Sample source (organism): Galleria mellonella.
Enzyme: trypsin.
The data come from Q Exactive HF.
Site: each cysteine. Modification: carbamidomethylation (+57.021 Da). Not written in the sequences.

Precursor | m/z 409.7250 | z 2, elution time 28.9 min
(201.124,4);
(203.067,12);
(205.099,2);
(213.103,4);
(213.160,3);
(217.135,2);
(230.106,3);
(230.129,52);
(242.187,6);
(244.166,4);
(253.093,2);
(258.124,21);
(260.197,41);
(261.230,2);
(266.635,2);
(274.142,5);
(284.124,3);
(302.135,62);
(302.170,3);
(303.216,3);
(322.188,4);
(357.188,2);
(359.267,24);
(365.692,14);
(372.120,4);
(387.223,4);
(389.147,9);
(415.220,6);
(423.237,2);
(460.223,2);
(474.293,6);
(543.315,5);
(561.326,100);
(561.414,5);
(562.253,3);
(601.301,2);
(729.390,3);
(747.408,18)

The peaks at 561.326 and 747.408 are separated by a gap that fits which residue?
Gap of 186.082 observed, consistent with residue mass 186.079 for tryptophan (W).

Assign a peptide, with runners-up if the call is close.
AWSDVLK
Match confidence: near certain, 99%
Next best: none in contention

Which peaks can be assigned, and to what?
561.326 -> y5 | 302.135 -> SDV internal | 230.129 -> a2 | 260.197 -> y2 | 359.267 -> y3 | 258.124 -> b2 | 747.408 -> y6 | 365.692 -> y6-NH3++ | 203.067 -> SD internal | 389.147 -> WSD internal | 474.293 -> y4 | 415.220 -> SDVL internal | 242.187 -> y2-H2O | 543.315 -> y5-H2O | 284.124 -> SDV-H2O internal | 729.390 -> y6-H2O | 213.160 -> VL internal

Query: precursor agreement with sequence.
We calculate m/z 409.7240, so the error is +2.5 ppm.

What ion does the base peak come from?
m/z 561.326 is identified as y5, representing the last 5 residues (SDVLK), charge 1+.